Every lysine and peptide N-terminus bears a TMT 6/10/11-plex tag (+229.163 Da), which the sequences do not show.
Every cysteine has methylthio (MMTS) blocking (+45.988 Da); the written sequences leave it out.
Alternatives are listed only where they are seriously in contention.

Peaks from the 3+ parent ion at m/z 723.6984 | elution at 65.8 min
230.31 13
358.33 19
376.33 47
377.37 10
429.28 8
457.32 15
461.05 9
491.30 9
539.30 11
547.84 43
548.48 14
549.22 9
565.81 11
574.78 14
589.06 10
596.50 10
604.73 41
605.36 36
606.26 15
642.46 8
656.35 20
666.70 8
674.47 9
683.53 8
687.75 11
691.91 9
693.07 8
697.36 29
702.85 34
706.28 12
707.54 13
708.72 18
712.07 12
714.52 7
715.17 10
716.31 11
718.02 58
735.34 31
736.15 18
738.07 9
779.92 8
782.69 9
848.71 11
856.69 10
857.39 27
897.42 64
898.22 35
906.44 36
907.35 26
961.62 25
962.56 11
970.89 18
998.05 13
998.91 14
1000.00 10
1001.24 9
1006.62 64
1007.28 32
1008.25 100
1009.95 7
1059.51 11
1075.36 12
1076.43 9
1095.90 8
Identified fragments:
| m/z | ion |
|---|---|
| 897.42 | b11++ |
| 376.33 | y1 |
| 547.84 | y5++ |
| 604.73 | y6++ or y11+++ |
| 906.44 | y11++ |
| 735.34 | b4 |
| 857.39 | y10++ |
| 358.33 | b1 or y1-H2O |
| 736.15 | b4 M+1 |
| 457.32 | b2 |
| 377.37 | y1 M+1 |
| 782.69 | y9++ |
| 491.30 | y2 |
| 429.28 | a2 |
Best candidate: QVCEPENPCKDK
Posterior probability: 99%
Close rivals: n/a
Calculated monoisotopic mass: 2168.0707 Da
Mass error: +1.2 ppm
Share of listed intensity explained: 30%
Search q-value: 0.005
From protein: Thrombospondin-2 (THBS2, P35442)
Protein positions: 644-655
Measured neutral mass: 2168.073 Da
Residues the ladder does not order: P5-N7, P8-K10

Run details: The sample is from Homo sapiens. Proteolytic enzyme: trypsin. These are CID spectra acquired on Orbitrap Fusion Lumos. Fragment tolerance: 0.5 m/z.